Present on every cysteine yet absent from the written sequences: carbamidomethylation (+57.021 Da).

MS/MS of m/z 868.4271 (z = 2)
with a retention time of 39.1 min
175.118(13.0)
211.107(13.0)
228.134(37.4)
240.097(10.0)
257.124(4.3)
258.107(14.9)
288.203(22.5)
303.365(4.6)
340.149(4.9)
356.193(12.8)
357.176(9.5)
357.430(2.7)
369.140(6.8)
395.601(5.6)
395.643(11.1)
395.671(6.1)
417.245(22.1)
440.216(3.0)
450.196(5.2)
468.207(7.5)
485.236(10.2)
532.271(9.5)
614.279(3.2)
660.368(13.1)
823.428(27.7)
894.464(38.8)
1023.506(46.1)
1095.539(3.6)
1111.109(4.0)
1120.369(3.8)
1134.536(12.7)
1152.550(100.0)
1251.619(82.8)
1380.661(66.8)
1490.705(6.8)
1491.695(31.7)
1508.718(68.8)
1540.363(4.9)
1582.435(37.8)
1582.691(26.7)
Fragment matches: {"1152.550": "y9", "1251.619": "y10", "1508.718": "y12", "1380.661": "y11", "1023.506": "y8", "894.464": "y7", "228.134": "b2", "1491.695": "y12-NH3", "823.428": "y6", "288.203": "y2", "417.245": "y3", "258.107": "internal QE", "660.368": "y5", "175.118": "y1", "211.107": "b2-NH3", "356.193": "b3", "1134.536": "y9-H2O", "485.236": "b4", "240.097": "internal QE-H2O", "357.176": "internal QEV", "532.271": "y4", "468.207": "b4-NH3", "1490.705": "y12-H2O", "257.124": "internal QQ"}
Peptide call: VQQEVEEAYKDELR, 0.99
Monoisotopic mass: 1734.8424 Da
Share of listed intensity explained: 84%
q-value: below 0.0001
Residues the ladder does not order: V1-Q2

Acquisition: Species: Schistosoma mansoni. The sample: material: esophageal fragment of adult worm; time: adult, 45 days after mouse infection. Digestion protease: trypsin. Acquisition instrument: Q Exactive HF.